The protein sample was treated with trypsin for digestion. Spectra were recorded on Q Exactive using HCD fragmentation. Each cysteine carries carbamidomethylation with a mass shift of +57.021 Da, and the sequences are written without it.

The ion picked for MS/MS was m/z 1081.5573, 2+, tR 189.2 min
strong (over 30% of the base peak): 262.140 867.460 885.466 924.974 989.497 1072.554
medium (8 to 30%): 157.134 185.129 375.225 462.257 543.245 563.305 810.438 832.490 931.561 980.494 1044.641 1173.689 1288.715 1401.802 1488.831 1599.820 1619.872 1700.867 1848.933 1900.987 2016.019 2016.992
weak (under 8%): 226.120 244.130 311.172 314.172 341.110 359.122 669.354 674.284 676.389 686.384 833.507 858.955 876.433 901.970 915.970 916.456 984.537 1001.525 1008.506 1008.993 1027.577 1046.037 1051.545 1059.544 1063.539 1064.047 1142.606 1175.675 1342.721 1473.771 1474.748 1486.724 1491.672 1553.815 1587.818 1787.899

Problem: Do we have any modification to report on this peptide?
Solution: Yes; deamidation on N4.

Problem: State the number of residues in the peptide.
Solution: It has 19 residues.

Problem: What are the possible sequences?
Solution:
#1 ALEN[Deamidated]NMSLDEIVRLTSIDK: 90%
#2 ALENN[Deamidated]MSLDEIVRLTSIDK: 10%
The peaks do not settle the modification site.

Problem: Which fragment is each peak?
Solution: y15++ 867.460; y16++ 924.974; precursor-H2O++ 1072.554; y2 262.140; y17++ 989.497; y10 1173.689; y13 1488.831; y4 462.257; y11 1288.715; b2 185.129; a2 157.134; y7 832.490; y14 1619.872; y5 563.305; y8 931.561; y12 1401.802; y14++ 810.438; b15 1700.867; y16 1848.933; b5 543.245; y9 1044.641; y3 375.225; y17-H2O++ 980.494; b17 1900.987; b14 1599.820; y6 676.389; b6 674.284; b3 314.172; b18++ 1008.506; b13 1486.724; int(EN[Deamidated]N-H2O) 341.110; b16 1787.899; y15-NH3++ 858.955; y16-NH3++ 916.456; y2-H2O 244.130; y18++ 1046.037; int(EN[Deamidated]N) 359.122; y16-H2O++ 915.970

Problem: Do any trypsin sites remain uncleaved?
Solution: 1, on the C-terminal side of R13.

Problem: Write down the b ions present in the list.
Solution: b2, b3, b5, b6, b13, b14, b15, b16, b17 and b18.

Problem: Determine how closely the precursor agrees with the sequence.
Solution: The theoretical m/z is 1081.5541, which gives an error of +3.0 ppm.